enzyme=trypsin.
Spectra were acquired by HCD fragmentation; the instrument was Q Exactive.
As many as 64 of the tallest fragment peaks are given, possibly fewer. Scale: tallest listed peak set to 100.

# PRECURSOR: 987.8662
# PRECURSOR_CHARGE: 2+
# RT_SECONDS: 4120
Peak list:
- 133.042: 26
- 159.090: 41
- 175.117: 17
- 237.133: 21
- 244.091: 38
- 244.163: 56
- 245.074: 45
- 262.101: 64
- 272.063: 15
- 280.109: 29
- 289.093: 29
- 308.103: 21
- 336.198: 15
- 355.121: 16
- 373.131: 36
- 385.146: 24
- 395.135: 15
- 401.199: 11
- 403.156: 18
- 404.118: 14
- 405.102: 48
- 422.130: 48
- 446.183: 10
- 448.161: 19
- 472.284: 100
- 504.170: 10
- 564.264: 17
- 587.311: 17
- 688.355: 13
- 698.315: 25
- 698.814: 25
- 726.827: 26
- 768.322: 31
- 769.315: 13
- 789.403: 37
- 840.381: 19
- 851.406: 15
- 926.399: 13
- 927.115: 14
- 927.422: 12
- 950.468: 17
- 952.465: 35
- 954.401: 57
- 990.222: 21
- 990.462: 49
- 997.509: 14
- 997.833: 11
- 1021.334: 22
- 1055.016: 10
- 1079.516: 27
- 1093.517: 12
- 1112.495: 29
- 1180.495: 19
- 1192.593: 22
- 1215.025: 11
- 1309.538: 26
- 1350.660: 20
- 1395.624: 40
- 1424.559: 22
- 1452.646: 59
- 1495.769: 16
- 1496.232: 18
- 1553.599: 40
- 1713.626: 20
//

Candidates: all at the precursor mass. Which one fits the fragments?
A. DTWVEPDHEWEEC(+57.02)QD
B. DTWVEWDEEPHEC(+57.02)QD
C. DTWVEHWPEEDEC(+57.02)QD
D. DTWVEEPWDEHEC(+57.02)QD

C, which is DTWVEHWPEEDEC(+57.02)QD. Matched b and y ions by option: 6 for A, 6 for B, 11 for C and 6 for D.

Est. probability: 99%
Assigned peaks: 133.042 -> immonium C(cam); 159.090 -> immonium W; 244.091 -> y2-H2O; 245.074 -> y2-NH3; 262.101 -> y2; 385.146 -> b3-H2O; 403.156 -> b3; 404.118 -> y3-H2O; 405.102 -> y3-NH3; 422.130 -> y3; 768.322 -> b6; 954.401 -> b7; 1021.334 -> y8; 1180.495 -> b9; 1309.538 -> b10; 1424.559 -> b11; 1553.599 -> b12; 1713.626 -> b13